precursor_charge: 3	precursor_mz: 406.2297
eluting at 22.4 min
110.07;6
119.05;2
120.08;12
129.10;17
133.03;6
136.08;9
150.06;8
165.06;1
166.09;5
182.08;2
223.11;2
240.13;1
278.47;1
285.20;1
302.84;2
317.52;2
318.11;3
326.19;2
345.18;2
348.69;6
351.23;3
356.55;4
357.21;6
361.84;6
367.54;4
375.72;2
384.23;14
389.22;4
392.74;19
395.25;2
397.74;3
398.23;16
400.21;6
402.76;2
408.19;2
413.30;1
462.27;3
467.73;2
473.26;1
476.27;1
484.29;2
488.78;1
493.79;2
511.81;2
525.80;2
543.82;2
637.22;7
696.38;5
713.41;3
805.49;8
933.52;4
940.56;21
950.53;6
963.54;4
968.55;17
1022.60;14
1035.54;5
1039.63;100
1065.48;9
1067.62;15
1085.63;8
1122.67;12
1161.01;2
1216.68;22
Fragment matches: y1 (150.06), y5 (696.38), y5++ (348.69), y6++ (398.23), y7++ (462.27), b6 (805.49), b7 (968.55), b8 (1067.62), b7-H2O (950.53), b7-NH3++ (476.27), b8-NH3++ (525.80), a7 (940.56), a8 (1039.63), parent (1216.68), immonium H (110.07), immonium Y (136.08)
Candidates:
1) HRQVRKYVM	almost certain
PTMs: none | Formula: C53H89N19O12S | Error: +1.1 ppm | Intensity explained: 53% | Backbone bonds with an ion: 6 of 8 | Neutral mass: 1215.667 Da | Residues the ladder does not order: H1-R2, R5-K6

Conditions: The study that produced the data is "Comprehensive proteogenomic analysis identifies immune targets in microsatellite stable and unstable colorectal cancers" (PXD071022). The material is from Homo sapiens. Recorded for this sample: material: primary tumor tissue (colon); clinical group: colorectal adenocarcinoma; extract: HLA class I peptides (W6/32 immunoprecipitation). No digest: the peptides were measured without adding a protease. What were the spectra measured on? Orbitrap Ascend.